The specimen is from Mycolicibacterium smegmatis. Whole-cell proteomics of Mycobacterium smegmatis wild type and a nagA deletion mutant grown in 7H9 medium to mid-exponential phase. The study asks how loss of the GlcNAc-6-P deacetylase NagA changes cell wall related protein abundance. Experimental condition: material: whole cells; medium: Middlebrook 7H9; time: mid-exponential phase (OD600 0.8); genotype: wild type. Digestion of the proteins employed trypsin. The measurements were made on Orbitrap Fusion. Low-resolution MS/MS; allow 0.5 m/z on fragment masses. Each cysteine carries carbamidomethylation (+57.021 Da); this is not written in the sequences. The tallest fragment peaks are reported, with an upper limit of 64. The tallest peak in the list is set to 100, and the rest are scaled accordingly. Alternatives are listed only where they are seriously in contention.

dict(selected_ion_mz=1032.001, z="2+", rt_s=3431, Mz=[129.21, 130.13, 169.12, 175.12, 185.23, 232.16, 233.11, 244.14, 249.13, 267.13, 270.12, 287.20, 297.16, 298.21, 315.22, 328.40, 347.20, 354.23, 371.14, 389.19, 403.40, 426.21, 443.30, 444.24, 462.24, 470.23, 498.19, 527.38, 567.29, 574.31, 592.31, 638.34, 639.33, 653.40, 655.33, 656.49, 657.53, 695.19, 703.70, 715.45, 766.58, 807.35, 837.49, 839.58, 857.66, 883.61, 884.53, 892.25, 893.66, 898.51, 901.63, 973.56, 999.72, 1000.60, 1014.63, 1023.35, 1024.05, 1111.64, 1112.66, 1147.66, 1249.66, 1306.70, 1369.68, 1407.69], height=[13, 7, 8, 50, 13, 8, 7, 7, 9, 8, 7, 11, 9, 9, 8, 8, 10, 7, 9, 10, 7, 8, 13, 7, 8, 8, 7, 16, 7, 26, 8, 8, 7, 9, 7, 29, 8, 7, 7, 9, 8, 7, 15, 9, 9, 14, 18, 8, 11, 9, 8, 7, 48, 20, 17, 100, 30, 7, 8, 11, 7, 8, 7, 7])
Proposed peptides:
1. QWQSGTLDAASFDEPVRR [0.90]
Bonds covered: 6 of 17
Organism: Mycolicibacterium smegmatis
Precursor neutral mass: 2061.987 Da
Stretches of unproven order: Q1-W2, S4-D8, A9-D13, P15-R17
Interpreted peaks: 1023.35 is precursor-H2O^2 | 175.12 is y1 | 656.49 is y5 | 574.31 is y10^2 | 527.38 is y4 | 443.30 is b3 | 287.20 is a2 | 1147.66 is y10 | 297.16 is b2-H2O | 898.51 is b8-H2O | 901.63 is y7-NH3 | 426.21 is b3-NH3 | 657.53 is y5+i | 315.22 is b2 | 638.34 is y5-H2O | 1407.69 is b13